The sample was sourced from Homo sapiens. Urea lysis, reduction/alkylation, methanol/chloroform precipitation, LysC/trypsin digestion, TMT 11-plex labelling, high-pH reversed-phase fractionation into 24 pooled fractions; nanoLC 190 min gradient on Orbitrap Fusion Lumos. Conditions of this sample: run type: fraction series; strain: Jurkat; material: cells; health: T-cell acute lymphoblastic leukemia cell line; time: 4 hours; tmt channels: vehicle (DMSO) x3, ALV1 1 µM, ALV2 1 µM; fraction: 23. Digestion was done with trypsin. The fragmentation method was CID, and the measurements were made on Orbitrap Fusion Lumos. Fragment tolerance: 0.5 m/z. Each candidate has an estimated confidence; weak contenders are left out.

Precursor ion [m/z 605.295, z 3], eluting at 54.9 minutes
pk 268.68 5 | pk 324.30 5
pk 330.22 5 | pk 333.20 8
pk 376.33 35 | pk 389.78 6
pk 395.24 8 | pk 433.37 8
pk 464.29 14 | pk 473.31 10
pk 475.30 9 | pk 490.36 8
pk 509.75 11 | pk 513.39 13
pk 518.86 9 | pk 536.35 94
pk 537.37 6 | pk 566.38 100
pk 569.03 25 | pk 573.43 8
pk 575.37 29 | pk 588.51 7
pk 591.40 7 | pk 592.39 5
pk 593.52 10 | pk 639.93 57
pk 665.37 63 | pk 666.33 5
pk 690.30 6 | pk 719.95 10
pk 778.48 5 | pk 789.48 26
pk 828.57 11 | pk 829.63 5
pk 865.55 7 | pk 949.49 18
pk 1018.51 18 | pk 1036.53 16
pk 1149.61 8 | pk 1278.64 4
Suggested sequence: (tmt)-TDEDVC(cam)SLEC(cam)K(tmt)
Confidence: 0.99
Mods: a TMT 6/10/11-plex tag on the N-terminus, carbamidomethylation on C6, carbamidomethylation on C10 and a TMT 6/10/11-plex tag on K11
Formula: C68[13C]8H126N16[15N]2O28S2
Calculated monoisotopic mass: 1812.8639 Da
Share of listed intensity explained: 83%
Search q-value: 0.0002
Protein match: Probable ATP-dependent RNA helicase DDX59 (DDX59, Q5T1V6)
Taxon: Homo sapiens
Precursor neutral mass: 1812.863 Da
Assigned peaks: [(566.38, "b8-H2O++"), (536.35, "y2"), (665.37, "y3"), (639.93, "b9++"), (376.33, "y1"), (575.37, "b3"), (789.48, "b5"), (1018.51, "b7-H2O"), (949.49, "b6"), (1036.53, "b7"), (513.39, "y6++"), (509.75, "b7-H2O++"), (719.95, "b10++"), (518.86, "b7++"), (475.30, "b6++"), (333.20, "y3++"), (1149.61, "b8"), (433.37, "y5++"), (395.24, "b5++"), (865.55, "y5"), (389.78, "y4++"), (690.30, "b4"), (537.37, "y2 iso1"), (268.68, "y2++"), (666.33, "y3 iso1"), (778.48, "y4"), (1278.64, "b9")]